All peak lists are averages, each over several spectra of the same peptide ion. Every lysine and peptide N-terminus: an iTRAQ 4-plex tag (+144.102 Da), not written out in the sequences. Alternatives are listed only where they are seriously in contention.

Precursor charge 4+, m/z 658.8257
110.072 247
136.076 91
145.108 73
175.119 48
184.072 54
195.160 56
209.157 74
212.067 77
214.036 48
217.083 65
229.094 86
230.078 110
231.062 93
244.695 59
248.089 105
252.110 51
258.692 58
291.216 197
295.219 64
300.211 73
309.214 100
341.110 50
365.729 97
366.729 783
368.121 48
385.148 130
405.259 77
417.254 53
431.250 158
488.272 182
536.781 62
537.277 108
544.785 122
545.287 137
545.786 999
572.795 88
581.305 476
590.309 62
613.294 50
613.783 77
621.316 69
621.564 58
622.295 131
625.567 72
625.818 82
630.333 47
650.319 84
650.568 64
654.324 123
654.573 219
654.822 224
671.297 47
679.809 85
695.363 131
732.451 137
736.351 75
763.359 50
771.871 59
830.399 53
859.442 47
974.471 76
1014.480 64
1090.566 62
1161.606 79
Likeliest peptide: KVTDENDAIDTQNKNEHND
Confidence in the match: firm, 99%
Modifications: only the fixed ones
Chemical formula: C99[13C]9H174N31[15N]3O42
Theoretical neutral mass: 2631.2738 Da
Intensity explained: 75%
Peak identities: immonium H = 110.072, whole tag = 145.108, y3-H2O 2+ = 184.072, b1 2+ = 209.157, internal-TD = 217.083, y2-H2O = 230.078, y2-NH3 = 231.062, y2 = 248.089, internal-HN = 252.110, b2 2+ = 258.692, b3-H2O 2+ = 300.211, b3 2+ = 309.214, b4 2+ = 366.729, y3-NH3 = 368.121, y3 = 385.148, b5 2+ = 431.250, b6 2+ = 488.272, b7-H2O 2+ = 536.781, b7-NH3 2+ = 537.277, b7 2+ = 545.786, b8-NH3 2+ = 572.795, b8 2+ = 581.305, y9-H2O 2+ = 613.294, y9-NH3 2+ = 613.783, y9 2+ = 622.295, internal-NKNE = 630.333, p-H2O 4+ = 654.324, p-NH3 4+ = 654.573, p-NH3 4+ isotope = 654.822, y10-NH3 2+ = 671.297, y10 2+ = 679.809, b10 2+ = 695.363, b4 = 732.451, y11 2+ = 736.351, y12-NH3 2+ = 763.359, y12 2+ = 771.871, y7 = 1014.480, b7 = 1090.566, b8 = 1161.606

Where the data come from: The sample was prepared from Plasmodium falciparum. Fragmentation used: HCD.